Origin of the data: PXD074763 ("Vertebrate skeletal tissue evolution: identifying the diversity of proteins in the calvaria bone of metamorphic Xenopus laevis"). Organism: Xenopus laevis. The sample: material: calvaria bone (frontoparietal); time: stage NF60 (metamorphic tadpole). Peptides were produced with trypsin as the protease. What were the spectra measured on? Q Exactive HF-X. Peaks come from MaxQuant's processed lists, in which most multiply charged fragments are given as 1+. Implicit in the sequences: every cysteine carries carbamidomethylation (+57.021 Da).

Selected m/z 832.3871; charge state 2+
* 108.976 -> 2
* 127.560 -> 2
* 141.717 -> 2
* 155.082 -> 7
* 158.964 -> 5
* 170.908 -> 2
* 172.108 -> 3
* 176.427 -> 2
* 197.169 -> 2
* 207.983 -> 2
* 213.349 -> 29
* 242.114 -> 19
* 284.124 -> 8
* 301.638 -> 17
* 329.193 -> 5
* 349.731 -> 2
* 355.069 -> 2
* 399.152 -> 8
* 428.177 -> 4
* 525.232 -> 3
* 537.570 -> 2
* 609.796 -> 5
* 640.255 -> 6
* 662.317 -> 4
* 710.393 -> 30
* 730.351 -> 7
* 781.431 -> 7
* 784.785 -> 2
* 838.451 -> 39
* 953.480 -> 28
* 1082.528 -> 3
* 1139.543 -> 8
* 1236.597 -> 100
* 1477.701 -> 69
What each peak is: y3 = 329.193, y7 = 710.393, y8 = 781.431, y9 = 838.451, y10 = 953.480, y11 = 1082.528, y12 = 1139.543, y13 = 1236.597, y14++ = 662.317, y16 = 1477.701, b3 = 284.124, b5 = 428.177, b6 = 525.232, y13-H2O++ = 609.796, y16-H2O++ = 730.351, int(PG) = 155.082, int(PGS) = 242.114, int(PGEN[Deamidated]) = 399.152
Potential peptides: {"GEPGSPGEN[Deamidated]GAPGQVGPR": "99%"}
Elemental formula: C68H106N22O27 | Calculated mass: 1662.7598 Da | Mass error: -0.1 ppm | Share of listed intensity explained: 81% | Stretches of unproven order: G1-E2, P12-V15, G16-R18